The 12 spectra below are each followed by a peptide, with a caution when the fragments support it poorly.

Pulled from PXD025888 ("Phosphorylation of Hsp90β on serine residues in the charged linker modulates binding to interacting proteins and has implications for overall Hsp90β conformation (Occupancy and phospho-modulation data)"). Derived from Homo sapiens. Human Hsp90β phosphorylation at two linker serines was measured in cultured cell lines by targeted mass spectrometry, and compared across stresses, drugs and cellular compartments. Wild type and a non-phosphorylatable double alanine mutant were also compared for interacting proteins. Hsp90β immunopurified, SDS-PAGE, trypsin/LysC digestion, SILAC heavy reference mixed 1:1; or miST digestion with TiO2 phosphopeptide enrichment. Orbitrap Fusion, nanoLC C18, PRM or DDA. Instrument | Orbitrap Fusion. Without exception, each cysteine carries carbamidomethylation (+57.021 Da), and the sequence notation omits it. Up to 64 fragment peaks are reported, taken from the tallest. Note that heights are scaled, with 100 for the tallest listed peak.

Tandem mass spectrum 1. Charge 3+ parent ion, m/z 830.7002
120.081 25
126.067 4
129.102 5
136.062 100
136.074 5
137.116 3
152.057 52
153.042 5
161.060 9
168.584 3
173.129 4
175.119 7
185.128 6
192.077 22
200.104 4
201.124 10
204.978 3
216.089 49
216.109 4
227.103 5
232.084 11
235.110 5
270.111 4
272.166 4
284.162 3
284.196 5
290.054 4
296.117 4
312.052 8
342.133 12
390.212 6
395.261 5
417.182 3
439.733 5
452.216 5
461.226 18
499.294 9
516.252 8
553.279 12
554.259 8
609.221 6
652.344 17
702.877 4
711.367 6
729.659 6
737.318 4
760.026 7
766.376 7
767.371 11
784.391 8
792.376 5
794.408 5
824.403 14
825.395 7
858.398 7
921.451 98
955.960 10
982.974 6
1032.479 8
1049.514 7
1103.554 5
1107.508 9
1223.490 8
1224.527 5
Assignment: KEQISS[+79.9663]EPEDFAQPGDVYSQR
Estimated probability: 60%
Alternatives: KEQIS[+79.9663]SEPEDFAQPGDVYSQR (40%)
Annotation, taking the likeliest candidate:
ion	m/z
y(8)	921.451
F immonium	120.081
y(8)(2+)	461.226
y(5)	652.344
y(7)	824.403
y(4)	553.279
internal PED	342.133
y(6)	767.371
b(4)	499.294
y(9)-17	1032.479
b(10)	1223.490
y(9)-18(2+)	516.252
b(7)-98	784.391
y(9)	1049.514
y(1)	175.119
y(7) isotope	825.395
y(3)	390.212
Y immonium	136.074
y(8)-18(2+)	452.216
internal PGD	270.111

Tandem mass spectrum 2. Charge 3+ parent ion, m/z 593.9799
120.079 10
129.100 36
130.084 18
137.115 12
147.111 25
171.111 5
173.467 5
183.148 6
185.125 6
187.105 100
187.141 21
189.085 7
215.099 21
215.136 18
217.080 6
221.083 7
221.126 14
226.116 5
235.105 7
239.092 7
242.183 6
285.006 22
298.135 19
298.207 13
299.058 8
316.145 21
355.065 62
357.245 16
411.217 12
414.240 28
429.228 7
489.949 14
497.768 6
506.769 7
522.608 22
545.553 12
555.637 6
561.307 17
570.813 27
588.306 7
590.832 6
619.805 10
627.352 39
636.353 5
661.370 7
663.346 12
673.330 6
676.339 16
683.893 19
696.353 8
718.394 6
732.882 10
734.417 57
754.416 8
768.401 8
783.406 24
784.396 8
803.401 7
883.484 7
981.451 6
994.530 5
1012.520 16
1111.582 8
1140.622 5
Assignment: DVTLLKETERAS[+79.9663]PIK
Estimated probability: 65%
Alternatives: DVTLLKET[+79.9663]ERASPIK (35%)
Annotation, taking the likeliest candidate:
ion	m/z
a(2)	187.105
y(13)-98(2+)	734.417
y(11)-98(2+)	627.352
y(1)-18	129.100
y(10)-98(2+)	570.813
y(1)	147.111
y(13)(2+)	783.406
y(13)(3+)	522.608
b(2)	215.099
b(3)	316.145
internal TL-28	187.141
y(12)-98(2+)	683.893
internal TL	215.136
y(1)-17	130.084
precursor-98(3+)	561.307
y(11)(2+)	676.339
y(3)	357.245
b(12)-98(2+)	663.346
b(4)-18	411.217
y(10)(2+)	619.805
y(12)(2+)	732.882
b(4)	429.228
y(14)(3+)	555.637
y(2)-18	242.183
y(8)	981.451
y(10)-98	1140.622

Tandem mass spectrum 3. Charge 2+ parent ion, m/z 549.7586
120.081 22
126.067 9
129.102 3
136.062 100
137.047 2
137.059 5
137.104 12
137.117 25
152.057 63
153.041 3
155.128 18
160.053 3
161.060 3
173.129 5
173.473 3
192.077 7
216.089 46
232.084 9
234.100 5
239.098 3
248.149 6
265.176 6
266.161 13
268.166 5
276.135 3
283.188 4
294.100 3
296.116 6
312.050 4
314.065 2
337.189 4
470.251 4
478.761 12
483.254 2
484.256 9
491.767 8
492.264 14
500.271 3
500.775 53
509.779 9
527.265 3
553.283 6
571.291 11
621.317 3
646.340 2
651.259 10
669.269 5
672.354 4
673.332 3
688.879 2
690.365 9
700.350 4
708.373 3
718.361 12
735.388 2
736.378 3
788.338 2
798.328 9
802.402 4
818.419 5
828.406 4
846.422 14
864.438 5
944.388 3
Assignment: R[+10.0083]TS[+79.9663]FSFQK[+8.0142]
Estimated probability: 90%
Annotation:
ion	m/z
precursor-98(2+)	500.775
y(1)-18	137.117
F immonium	120.081
y(1)	155.128
b(7)-98	846.422
y(2)-17	266.161
b(6)-98	718.361
b(5)-98	571.291
b(5)-18	651.259
b(4)-98	484.256
b(6)-18	798.328
y(2)-18	265.176
b(5)	669.269
b(2)	268.166
y(2)	283.188
b(3)-98	337.189
b(7)	944.388
y(5)-18	646.340

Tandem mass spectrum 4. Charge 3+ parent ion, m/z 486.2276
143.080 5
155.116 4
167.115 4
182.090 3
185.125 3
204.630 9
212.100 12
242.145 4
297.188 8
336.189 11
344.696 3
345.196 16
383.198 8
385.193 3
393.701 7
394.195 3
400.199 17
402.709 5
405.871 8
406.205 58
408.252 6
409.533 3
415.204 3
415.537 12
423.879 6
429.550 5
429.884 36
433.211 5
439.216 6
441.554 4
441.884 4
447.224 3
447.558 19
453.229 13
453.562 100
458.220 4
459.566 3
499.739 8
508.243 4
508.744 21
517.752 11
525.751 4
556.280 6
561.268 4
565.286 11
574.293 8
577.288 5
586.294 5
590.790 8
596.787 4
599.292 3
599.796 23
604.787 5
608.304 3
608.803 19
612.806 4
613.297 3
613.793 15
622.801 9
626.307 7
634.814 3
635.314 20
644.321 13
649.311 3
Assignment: AAS[+79.9663]LTEDR[+10.0083]DR[+10.0083]GR[+10.0083]
Estimated probability: 90%
Alternatives: AASLT[+79.9663]EDR[+10.0083]DR[+10.0083]GR[+10.0083] (10%)
Annotation, taking the likeliest candidate:
ion	m/z
precursor-98(3+)	453.562
y(8)-18(2+)	508.744
y(10)-98(2+)	608.803
y(5)(2+)	345.196
y(11)-98(2+)	644.321
b(3)-98	212.100
y(9)-18(2+)	565.286
y(5)-18(2+)	336.189
y(8)(2+)	517.752
y(3)(2+)	204.630
y(9)(3+)	383.198
y(9)(2+)	574.293
y(6)-18(2+)	393.701
y(3)	408.252
b(2)	143.080
y(6)(2+)	402.709
y(1)-18	167.115
y(7)-18(2+)	458.220
y(2)	242.145
y(1)	185.125
y(6)-17(2+)	394.195

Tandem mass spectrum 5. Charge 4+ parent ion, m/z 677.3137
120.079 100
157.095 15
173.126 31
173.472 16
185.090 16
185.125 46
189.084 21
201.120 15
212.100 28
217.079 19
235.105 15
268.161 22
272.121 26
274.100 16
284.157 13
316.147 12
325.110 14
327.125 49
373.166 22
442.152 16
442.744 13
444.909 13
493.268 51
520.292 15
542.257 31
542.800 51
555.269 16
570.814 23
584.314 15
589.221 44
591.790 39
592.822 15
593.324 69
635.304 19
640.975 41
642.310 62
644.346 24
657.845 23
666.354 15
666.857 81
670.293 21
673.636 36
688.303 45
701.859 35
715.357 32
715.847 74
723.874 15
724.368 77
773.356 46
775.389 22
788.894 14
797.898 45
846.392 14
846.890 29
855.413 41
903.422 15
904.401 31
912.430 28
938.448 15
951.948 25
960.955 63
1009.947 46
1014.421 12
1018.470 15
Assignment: VGDTSLDPNDFDFTVTGR[+10.0083]GS[+79.9663]PSR[+10.0083]R[+10.0083]
Estimated probability: 85%
Alternatives: VGDTSLDPNDFDFTVT[+79.9663]GR[+10.0083]GSPSR[+10.0083]R[+10.0083] (5%); VGDTSLDPNDFDFTVTGR[+10.0083]GSPS[+79.9663]R[+10.0083]R[+10.0083] (5%)
Annotation, taking the likeliest candidate:
ion	m/z
F immonium	120.079
y(12)-98(2+)	666.857
y(13)-98(2+)	724.368
y(12)(2+)	715.847
y(11)-98(2+)	593.324
y(17)-98(2+)	960.955
y(11)(2+)	642.310
y(9)-98(2+)	493.268
y(10)-98(2+)	542.800
internal DPN	327.125
y(13)(2+)	773.356
y(1)	185.125
y(17)(2+)	1009.947
b(7)	688.303
y(14)-98(2+)	797.898
internal PNDFD	589.221
y(15)-98(2+)	855.413
y(10)(2+)	591.790
y(17)(3+)	673.636
internal SL-28	173.126
y(9)(2+)	542.257
y(15)(2+)	904.401
y(14)(2+)	846.890
internal PN	212.100
y(16)-98(2+)	912.430
b(3)	272.121
y(4)(2+)	268.161
b(4)	373.166
internal TS	189.084
b(7)-18	670.293
internal DT	217.079
internal DPND	442.152
internal PS	185.090
internal GDT	274.100
b(6)-18	555.269
y(18)-98(2+)	1018.470
internal SL	201.120
b(2)	157.095
y(8)-98(2+)	442.744
internal SLD	316.147
b(10)	1014.421

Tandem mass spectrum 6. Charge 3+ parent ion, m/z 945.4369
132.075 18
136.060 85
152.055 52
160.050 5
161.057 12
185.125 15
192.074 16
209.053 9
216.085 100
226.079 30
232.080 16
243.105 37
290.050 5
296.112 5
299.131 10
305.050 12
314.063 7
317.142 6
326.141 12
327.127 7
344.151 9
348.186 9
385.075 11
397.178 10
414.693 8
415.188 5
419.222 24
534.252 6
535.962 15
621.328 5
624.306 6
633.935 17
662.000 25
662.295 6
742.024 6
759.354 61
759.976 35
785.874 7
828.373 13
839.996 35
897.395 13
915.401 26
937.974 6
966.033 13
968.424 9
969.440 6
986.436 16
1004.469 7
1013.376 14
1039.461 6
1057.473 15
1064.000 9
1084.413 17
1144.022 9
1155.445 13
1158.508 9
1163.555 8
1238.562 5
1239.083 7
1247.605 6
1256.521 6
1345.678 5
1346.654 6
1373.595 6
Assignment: NQTALDALHAQTVSQTAASS[+79.9663]PQDAYR[+10.0083]
Estimated probability: 98%
Annotation:
ion	m/z
y(6)	759.354
b(2)	243.105
b(2)-17	226.079
y(8)-98	915.401
y(3)	419.222
y(9)	1084.413
y(9)-98	986.436
y(10)-98	1057.473
y(1)	185.125
y(8)	1013.376
y(10)	1155.445
y(7)-98	828.373
b(3)-18	326.141
b(4)-18	397.178
internal SQT-18	299.131
y(11)-98	1158.508
b(3)	344.151
y(2)	348.186
b(11)	1163.555
y(7)-98(2+)	414.693
b(3)-17	327.127
y(5)	662.295
y(13)-98	1373.595
b(12)-17	1247.605
y(4)	534.252
y(11)	1256.521
b(12)-17(2+)	624.306
internal SQT	317.142
b(13)-17	1346.654
b(4)	415.188
b(13)-18	1345.678

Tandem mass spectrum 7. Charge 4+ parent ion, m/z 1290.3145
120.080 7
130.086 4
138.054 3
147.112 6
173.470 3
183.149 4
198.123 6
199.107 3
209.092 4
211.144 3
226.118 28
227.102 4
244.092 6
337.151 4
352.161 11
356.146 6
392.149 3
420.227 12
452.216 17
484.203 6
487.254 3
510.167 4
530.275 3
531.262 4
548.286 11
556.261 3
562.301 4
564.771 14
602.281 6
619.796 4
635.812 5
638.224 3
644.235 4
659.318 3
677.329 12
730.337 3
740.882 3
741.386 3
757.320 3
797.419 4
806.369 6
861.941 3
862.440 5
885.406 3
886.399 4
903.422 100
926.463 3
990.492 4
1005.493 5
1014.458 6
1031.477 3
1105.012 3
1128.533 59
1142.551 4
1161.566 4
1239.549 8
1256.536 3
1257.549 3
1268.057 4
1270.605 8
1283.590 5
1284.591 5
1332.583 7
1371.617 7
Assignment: VDHPLSEQVHQPLLEEQCS[+79.9663]IDEPLFEDQCSFDQPQPEEQCIK
Estimated probability: 98%
Annotation:
ion	m/z
y(7)	903.422
y(9)	1128.533
internal QP	226.118
y(7)(2+)	452.216
y(9)(2+)	564.771
y(5)	677.329
y(3)	420.227
y(4)	548.286
b(3)	352.161
b(11)	1270.605
F immonium	120.080
y(11)	1371.617
b(22)(2+)	1332.583
y(1)	147.112
internal PEE	356.146
y(8)-17	1014.458
y(6)	806.369
internal QP-28	198.123
internal PLFED	602.281
internal DQ	244.092
internal QPEE	484.203
b(11)(2+)	635.812
b(22)-98(2+)	1283.590
b(15)(2+) isotope	862.440
b(9)	1005.493
b(17)(2+)	990.492
y(10)-18(2+)	619.796
y(7)-17	886.399
y(4)-17	531.262
b(14)(2+)	797.419
y(1)-17	130.086
internal EP	227.102
internal CSFD	510.167
b(10)	1142.551
b(5)	562.301
internal PL-28	183.149
internal EP-18	209.092
b(20)-98(2+)	1161.566
internal PEEQC	644.235
b(21)(2+)	1268.057
b(15)(2+)	861.941
y(7)-18	885.406
internal PEEQCI	757.320
internal EP-28	199.107
internal EPLF	487.254
y(8)	1031.477
b(13)(2+) isotope	741.386
b(13)(2+)	740.882
internal PLFEDQ	730.337
b(19)-98(2+)	1105.012
y(5)-18	659.318
internal PL	211.144
y(9)-17(2+)	556.261
internal FED	392.149
y(4)-18	530.275
b(16)(2+)	926.463

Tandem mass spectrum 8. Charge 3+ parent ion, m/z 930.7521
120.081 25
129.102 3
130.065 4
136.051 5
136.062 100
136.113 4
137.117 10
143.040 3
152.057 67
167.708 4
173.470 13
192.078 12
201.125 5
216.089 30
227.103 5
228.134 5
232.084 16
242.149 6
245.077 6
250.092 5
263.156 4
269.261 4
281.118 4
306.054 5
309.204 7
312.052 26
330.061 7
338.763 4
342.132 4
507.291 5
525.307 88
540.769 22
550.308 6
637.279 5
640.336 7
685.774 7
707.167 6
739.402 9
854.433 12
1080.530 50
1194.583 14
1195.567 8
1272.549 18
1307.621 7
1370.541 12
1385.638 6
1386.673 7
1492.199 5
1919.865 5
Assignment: unassigned

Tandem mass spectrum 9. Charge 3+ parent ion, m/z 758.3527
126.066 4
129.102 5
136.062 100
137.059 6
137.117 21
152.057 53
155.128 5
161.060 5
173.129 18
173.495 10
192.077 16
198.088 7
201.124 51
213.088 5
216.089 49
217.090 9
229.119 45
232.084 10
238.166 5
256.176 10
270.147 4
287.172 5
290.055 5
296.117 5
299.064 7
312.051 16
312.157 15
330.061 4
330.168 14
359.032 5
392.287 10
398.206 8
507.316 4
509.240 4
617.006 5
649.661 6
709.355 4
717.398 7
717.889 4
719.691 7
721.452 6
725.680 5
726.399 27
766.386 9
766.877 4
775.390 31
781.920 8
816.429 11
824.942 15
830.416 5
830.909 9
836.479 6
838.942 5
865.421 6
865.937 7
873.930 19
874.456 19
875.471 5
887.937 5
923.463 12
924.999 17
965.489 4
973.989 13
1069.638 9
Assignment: VETVS[+79.9663]QPSES[+79.9663]PK[+8.0142]DTIDK[+8.0142]TK[+8.0142]
Estimated probability: 75%
Alternatives: VETVS[+79.9663]QPS[+79.9663]ESPK[+8.0142]DTIDK[+8.0142]TK[+8.0142] (15%); VETVSQPS[+79.9663]ES[+79.9663]PK[+8.0142]DTIDK[+8.0142]TK[+8.0142] (10%)
Annotation, taking the likeliest candidate:
ion	m/z
a(2)	201.124
b(2)	229.119
y(13)(2+)	775.390
y(13)-98(2+)	726.399
y(1)-18	137.117
y(15)-98(2+)	873.930
b(3)-18	312.157
b(3)	330.168
y(17)-98(2+)	973.989
y(16)-98(2+)	923.463
y(3)	392.287
y(2)	256.176
y(13)-18(2+)	766.386
y(9)	1069.638
y(14)-17(2+)	830.909
y(6)	721.452
y(7)	836.479
y(1)	155.128
y(14)-18(2+)	830.416
y(2)-18	238.166
y(4)	507.316
y(13)-17(2+)	766.877

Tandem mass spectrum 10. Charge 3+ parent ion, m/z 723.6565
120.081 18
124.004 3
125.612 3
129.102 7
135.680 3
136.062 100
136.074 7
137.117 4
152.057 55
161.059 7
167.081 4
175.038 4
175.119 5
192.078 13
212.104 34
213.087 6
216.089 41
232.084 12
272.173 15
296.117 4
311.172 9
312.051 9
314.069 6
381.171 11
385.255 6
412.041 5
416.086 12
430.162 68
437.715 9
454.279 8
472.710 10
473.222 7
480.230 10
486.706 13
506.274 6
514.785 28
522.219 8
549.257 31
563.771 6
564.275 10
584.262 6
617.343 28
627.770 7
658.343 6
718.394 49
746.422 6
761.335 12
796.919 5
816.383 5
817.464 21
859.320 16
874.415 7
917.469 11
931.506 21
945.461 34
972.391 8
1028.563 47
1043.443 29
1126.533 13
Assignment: ARHDS[+79.9663]PDLAPNVTYS[+79.9663]LPR
Estimated probability: 99%
Annotation:
ion	m/z
b(7)(2+)	430.162
y(6)-98	718.394
y(9)-98	1028.563
b(9)-98	945.461
internal PN	212.104
b(5)-98	549.257
b(9)	1043.443
y(5)-98	617.343
y(9)-98(2+)	514.785
y(8)-98	931.506
y(7)-98	817.464
b(7)	859.320
y(2)	272.173
b(8)(2+)	486.706
y(9)	1126.533
b(7)-98	761.335
b(7)-98(2+)	381.171
b(4)	480.230
internal PNV	311.172
b(8)-98(2+)	437.715
y(4)-98	454.279
b(9)(2+)	522.219
b(8)	972.391
b(8)-98	874.415
b(9)-98(2+)	473.222
b(11)(2+)	627.770
Y immonium	136.074
internal PD	213.087
y(9)(2+)	563.771
y(3)	385.255
y(6)	816.383
y(1)	175.119

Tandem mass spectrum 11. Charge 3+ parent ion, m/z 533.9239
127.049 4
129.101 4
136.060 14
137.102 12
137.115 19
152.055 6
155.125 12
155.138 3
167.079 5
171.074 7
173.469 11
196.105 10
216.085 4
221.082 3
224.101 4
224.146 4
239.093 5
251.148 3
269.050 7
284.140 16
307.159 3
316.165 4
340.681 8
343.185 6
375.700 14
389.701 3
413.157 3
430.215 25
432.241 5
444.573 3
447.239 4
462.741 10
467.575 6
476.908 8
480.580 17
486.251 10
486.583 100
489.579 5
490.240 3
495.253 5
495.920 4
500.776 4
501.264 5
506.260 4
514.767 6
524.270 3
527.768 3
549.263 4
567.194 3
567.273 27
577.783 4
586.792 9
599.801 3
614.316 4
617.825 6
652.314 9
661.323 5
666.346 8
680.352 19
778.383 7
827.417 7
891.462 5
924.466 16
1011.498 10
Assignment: TS[+79.9663]PSK[+8.0142]SPFLHSGMK[+8.0142]
Estimated probability: 90%
Alternatives: T[+79.9663]SPSK[+8.0142]SPFLHSGMK[+8.0142] (5%)
Annotation, taking the likeliest candidate:
ion	m/z
y(5)	567.273
y(4)	430.215
y(1)-18	137.115
y(6)	680.352
y(5)(2+)	284.140
y(8)	924.466
y(1)	155.125
y(8)(2+)	462.741
y(9)	1011.498
y(6)(2+)	340.681
y(12)(2+)	666.346
y(7)	827.417
b(2)-98	171.074
b(2)	269.050
y(11)(2+)	617.825
y(3)	343.185
precursor-98(3+)	501.264
y(5)-18	549.263
y(9)(2+)	506.260
internal HSGM	413.157
y(12)(3+)	444.573

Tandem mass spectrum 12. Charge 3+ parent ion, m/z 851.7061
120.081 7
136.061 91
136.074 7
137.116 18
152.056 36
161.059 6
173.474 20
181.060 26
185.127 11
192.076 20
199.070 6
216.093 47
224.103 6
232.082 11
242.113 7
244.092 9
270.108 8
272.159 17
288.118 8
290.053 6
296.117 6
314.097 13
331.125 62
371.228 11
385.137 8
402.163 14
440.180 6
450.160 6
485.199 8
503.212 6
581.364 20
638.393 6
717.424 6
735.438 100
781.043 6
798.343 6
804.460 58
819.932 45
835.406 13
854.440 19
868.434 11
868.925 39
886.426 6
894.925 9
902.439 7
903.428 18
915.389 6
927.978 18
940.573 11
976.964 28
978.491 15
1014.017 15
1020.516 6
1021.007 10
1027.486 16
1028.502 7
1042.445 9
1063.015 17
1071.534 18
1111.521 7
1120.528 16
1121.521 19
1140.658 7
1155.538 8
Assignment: SQDATFS[+79.9663]PGSEQAEK[+8.0142]S[+79.9663]PGPIVSR[+10.0083]
Estimated probability: 99%
Annotation:
ion	m/z
y(7)	735.438
b(3)	331.125
y(8)-98	804.460
y(16)-98(2+)	819.932
y(16)(2+)	868.925
y(18)-98(2+)	976.964
y(5)	581.364
y(17)-98(2+)	903.428
y(20)-98(2+)	1063.015
y(2)	272.159
y(19)-98(2+)	1027.486
y(21)-98(2+)	1120.528
b(4)	402.163
b(3)-17	314.097
y(3)	371.228
y(1)	185.127
y(9)-98	940.573
internal QD	244.092
b(5)-18	485.199
b(4)-17	385.137
internal DAT-18	270.108
internal DAT	288.118
internal PGS	242.113
y(11)-98	1140.658
F immonium	120.081
y(8)	902.439
internal PGS-18	224.103
y(6)	638.393
y(7)-18	717.424
b(2)-17	199.070
b(5)	503.212